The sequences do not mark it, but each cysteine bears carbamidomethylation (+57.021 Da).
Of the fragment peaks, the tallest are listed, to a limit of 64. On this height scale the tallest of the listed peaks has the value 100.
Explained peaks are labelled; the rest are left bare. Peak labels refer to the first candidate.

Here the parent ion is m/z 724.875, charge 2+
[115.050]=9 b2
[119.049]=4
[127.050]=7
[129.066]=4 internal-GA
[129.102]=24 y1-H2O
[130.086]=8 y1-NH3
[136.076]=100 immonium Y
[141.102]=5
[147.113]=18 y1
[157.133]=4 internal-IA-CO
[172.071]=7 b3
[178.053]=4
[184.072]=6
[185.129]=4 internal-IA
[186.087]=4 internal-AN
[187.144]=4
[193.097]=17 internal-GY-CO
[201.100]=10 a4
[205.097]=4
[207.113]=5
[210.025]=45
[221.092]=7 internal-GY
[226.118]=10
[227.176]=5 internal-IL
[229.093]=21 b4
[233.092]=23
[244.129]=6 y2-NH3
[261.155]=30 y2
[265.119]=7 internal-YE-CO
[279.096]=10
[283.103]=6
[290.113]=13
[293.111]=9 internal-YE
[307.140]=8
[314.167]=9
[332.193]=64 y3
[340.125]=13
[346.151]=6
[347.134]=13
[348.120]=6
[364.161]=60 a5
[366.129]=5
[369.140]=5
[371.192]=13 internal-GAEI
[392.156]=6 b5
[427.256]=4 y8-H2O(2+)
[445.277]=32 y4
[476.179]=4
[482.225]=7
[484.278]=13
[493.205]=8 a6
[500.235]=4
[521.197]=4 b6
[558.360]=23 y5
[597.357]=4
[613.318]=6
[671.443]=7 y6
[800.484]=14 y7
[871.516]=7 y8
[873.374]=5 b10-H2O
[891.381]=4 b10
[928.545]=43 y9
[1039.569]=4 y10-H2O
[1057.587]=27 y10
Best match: GGGGYEGAEILIANK (prob. 99%)
Calculated mass: 1447.7307 Da; Backbone bonds with an ion: 13 of 14; From protein: HNH nuclease domain-containing protein (Synpcc7942_2307, Q31KT2); Position in protein: 145-159; Order taken from the database: none

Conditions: Taxonomy: Synechococcus elongatus PCC 7942 = FACHB-805. Recorded for this sample: strain: PCC 7942; material: cells; genotype: sucrose export strain (CscB-SPS); extract: streptavidin-enriched biotinylated proteins; comparison: RpaA-APEX2 bait versus parent strain without fusion. Cleaved with trypsin. Analysis was carried out on Q Exactive. Note that fragments of known charge are reported as if singly charged.